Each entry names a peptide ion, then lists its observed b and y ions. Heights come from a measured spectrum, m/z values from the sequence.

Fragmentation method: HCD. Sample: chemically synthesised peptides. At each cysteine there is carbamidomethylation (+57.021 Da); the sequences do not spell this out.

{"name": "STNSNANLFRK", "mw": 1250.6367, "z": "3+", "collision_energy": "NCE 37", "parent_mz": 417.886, "peaks": [[450.282, 1.00, "y3"], [677.409, 0.86, "y5"], [563.366, 0.86, "y4"], [748.446, 0.72, "y6"], [189.087, 0.47, "b2"], [862.489, 0.38, "y7"], [303.214, 0.30, "y2"], [949.521, 0.20, "y8"], [147.113, 0.19, "y1"], [532.286, 0.13, "y9(2+)"], [475.264, 0.13, "y8(2+)"], [374.727, 0.12, "y6(2+)"], [431.748, 0.08, "y7(2+)"], [339.208, 0.07, "y5(2+)"], [282.187, 0.06, "y4(2+)"], [303.130, 0.05, "b3"], [225.645, 0.02, "y3(2+)"], [390.162, 0.02, "b4"], [504.205, 0.01, "b5"]]}

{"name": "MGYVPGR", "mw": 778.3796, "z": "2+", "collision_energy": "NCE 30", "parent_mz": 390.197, "peaks": [[648.346, 1.00, "y6"], [329.193, 0.73, "y3"], [428.262, 0.30, "y4"], [591.325, 0.27, "y5"], [175.119, 0.18, "y1"], [352.133, 0.18, "b3"], [189.069, 0.16, "b2"], [232.140, 0.11, "y2"], [214.634, 0.01, "y4(2+)"]]}

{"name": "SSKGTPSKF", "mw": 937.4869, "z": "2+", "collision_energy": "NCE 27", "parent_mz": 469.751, "peaks": [[461.235, 1.00, "b5"], [382.719, 0.71, "y7(2+)"], [645.320, 0.69, "b7"], [636.335, 0.67, "y6"], [478.266, 0.56, "y4"], [166.086, 0.42, "y1"], [387.211, 0.37, "b8(2+)"], [773.415, 0.30, "b8"], [764.430, 0.26, "y7"], [294.181, 0.25, "y2"], [426.235, 0.23, "y8(2+)"], [175.071, 0.13, "b2"], [579.314, 0.12, "y5"], [303.166, 0.12, "b3"], [558.288, 0.09, "b6"], [360.188, 0.08, "b4"], [381.213, 0.07, "y3"], [279.648, 0.03, "b6(2+)"]]}

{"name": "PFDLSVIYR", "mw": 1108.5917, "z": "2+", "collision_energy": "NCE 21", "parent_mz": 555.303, "peaks": [[865.478, 1.00, "y7"], [637.367, 0.52, "y5"], [245.128, 0.46, "b2"], [360.155, 0.45, "b3"], [1012.546, 0.42, "y8"], [750.451, 0.32, "y6"], [473.239, 0.25, "b4"], [550.335, 0.21, "y4"], [451.266, 0.16, "y3"], [560.271, 0.07, "b5"]]}

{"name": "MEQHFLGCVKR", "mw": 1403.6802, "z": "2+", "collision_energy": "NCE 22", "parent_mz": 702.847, "peaks": [[572.806, 1.00, "y9(2+)"], [732.419, 0.63, "y6"], [175.119, 0.61, "y1"], [879.487, 0.57, "y7"], [619.334, 0.56, "y5"], [673.276, 0.45, "b5"], [1016.546, 0.40, "y8"], [508.777, 0.37, "y8(2+)"], [786.360, 0.37, "b6"], [526.208, 0.34, "b4"], [1230.576, 0.30, "b10"], [637.327, 0.25, "y10(2+)"], [389.149, 0.17, "b3"], [261.090, 0.11, "b2"], [303.214, 0.09, "y2"], [1144.604, 0.07, "y9"], [1102.481, 0.07, "b9"], [562.313, 0.07, "y4"]]}

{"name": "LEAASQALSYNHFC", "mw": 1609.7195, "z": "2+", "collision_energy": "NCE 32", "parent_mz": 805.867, "peaks": [[243.134, 1.00, "b2"], [314.171, 0.63, "b3"], [827.314, 0.48, "y6"], [463.176, 0.41, "y3"], [1011.435, 0.35, "y8"], [940.398, 0.32, "y7"], [1226.526, 0.28, "y10"], [577.219, 0.22, "y4"], [740.282, 0.17, "y5"], [326.117, 0.16, "y2"], [1368.600, 0.12, "y12"], [649.285, 0.11, "y11(2+)"], [1297.563, 0.10, "y11"], [179.048, 0.09, "y1"], [385.208, 0.07, "b4"], [671.336, 0.05, "b7"], [600.299, 0.05, "b6"], [1139.494, 0.04, "y9"], [472.240, 0.04, "b5"]]}

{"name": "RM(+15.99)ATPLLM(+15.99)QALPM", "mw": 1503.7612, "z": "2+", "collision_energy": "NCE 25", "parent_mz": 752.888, "peaks": [[247.111, 1.00, "y2"], [573.294, 0.97, "b10(2+)"], [1258.665, 0.63, "b11"], [537.775, 0.32, "b9(2+)"], [629.836, 0.17, "b11(2+)"], [473.746, 0.10, "b8(2+)"], [799.449, 0.09, "b7"], [1145.581, 0.08, "b10"], [476.229, 0.06, "b4"], [360.195, 0.06, "y3"], [559.291, 0.05, "y5"], [946.485, 0.05, "b8"], [686.365, 0.04, "b6"], [1074.543, 0.03, "b9"], [678.362, 0.03, "b12(2+)"], [150.058, 0.02, "y1"], [400.228, 0.02, "b7(2+)"]]}

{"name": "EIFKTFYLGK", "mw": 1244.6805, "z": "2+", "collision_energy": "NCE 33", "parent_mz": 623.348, "peaks": [[204.134, 1.00, "y2"], [728.398, 0.95, "y6"], [1003.561, 0.75, "y8"], [856.493, 0.52, "y7"], [243.134, 0.43, "b2"], [317.218, 0.42, "y3"], [480.282, 0.32, "y4"], [502.284, 0.30, "y8(2+)"], [147.113, 0.30, "y1"], [627.350, 0.29, "y5"], [428.750, 0.14, "y7(2+)"], [558.826, 0.10, "y9(2+)"], [619.345, 0.08, "b5"], [929.477, 0.08, "b7"], [766.413, 0.06, "b6"], [518.297, 0.04, "b4"], [390.202, 0.04, "b3"], [1099.582, 0.02, "b9"], [1042.561, 0.02, "b8"], [1116.645, 0.02, "y9"]]}